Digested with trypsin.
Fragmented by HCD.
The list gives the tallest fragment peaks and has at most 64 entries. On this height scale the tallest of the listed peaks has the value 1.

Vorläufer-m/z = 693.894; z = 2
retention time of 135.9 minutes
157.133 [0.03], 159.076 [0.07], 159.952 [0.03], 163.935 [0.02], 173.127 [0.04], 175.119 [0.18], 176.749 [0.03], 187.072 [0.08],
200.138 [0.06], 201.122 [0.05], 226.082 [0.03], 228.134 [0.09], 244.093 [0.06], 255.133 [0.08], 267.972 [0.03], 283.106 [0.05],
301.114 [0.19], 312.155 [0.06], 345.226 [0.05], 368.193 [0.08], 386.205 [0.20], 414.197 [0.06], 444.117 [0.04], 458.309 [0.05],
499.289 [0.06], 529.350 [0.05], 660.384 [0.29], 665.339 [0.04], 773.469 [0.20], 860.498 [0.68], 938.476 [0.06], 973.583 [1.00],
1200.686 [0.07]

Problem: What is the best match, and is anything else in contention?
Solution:
  GEGGILSLMALAVR [0.99]

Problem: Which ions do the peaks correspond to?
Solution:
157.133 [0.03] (unknown), 159.076 [0.07] (a(2)), 159.952 [0.03] (unknown), 163.935 [0.02] (unknown), 173.127 [0.04] (int. LS-CO), 175.119 [0.18] (y(1)), 176.749 [0.03] (unknown), 187.072 [0.08] (b(2)),
200.138 [0.06] (unknown), 201.122 [0.05] (int. LS), 226.082 [0.03] (b(3)-H2O), 228.134 [0.09] (int. GGI), 244.093 [0.06] (b(3)), 255.133 [0.08] (unknown), 267.972 [0.03] (unknown), 283.106 [0.05] (b(4)-H2O),
301.114 [0.19] (b(4)), 312.155 [0.06] (unknown), 345.226 [0.05] (y(3)), 368.193 [0.08] (unknown), 386.205 [0.20] (a(5)), 414.197 [0.06] (b(5)), 444.117 [0.04] (unknown), 458.309 [0.05] (y(4)),
499.289 [0.06] (unknown), 529.350 [0.05] (y(5)), 660.384 [0.29] (y(6)), 665.339 [0.04] (unknown), 773.469 [0.20] (y(7)), 860.498 [0.68] (y(8)), 938.476 [0.06] (unknown), 973.583 [1.00] (y(9)),
1200.686 [0.07] (unknown)

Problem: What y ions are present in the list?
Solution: y1, y3, y4, y5, y6, y7, y8 and y9.

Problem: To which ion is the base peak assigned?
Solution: m/z 973.583: y(9), the last 9 residues (LSLMALAVR), charge 1+.

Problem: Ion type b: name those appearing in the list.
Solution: b2, b3, b4 and b5.

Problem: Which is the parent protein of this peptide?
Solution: Probable potassium transport system protein Kup (kup, Q6MLL0, Bdellovibrio bacteriovorus), residues 116 to 129.